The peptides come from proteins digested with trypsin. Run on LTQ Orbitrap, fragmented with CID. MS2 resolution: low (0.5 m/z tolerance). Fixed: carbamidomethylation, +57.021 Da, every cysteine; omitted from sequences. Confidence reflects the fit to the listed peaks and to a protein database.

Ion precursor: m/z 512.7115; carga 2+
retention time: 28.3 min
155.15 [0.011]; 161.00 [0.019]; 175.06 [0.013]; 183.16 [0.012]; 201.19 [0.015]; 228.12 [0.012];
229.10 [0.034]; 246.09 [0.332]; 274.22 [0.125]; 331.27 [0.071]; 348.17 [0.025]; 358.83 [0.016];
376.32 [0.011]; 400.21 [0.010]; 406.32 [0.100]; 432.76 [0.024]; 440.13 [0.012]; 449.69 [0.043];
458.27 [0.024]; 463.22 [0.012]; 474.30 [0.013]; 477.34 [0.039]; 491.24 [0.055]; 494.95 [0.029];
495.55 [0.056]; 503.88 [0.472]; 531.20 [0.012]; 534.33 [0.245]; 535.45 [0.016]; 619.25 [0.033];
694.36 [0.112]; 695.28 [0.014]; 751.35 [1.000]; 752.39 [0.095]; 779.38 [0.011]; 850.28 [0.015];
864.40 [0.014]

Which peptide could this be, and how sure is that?
CIGCGACAR (confidence 0.99)

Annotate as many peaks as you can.
406.32  y3
477.34  y4
534.33  y5
694.36  y6
751.35  y7
432.76  y8++
274.22  b2
331.27  b3
491.24  b4
619.25  b6
779.38  b7
229.10  y2-NH3
246.09  y2 or a2
503.88  prec-H2O++
535.45  y5 iso1
695.28  y6 iso1
752.39  y7 iso1

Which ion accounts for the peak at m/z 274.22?
m/z 274.22 corresponds to b2, i.e. the first 2 residues (CI), charge 1+.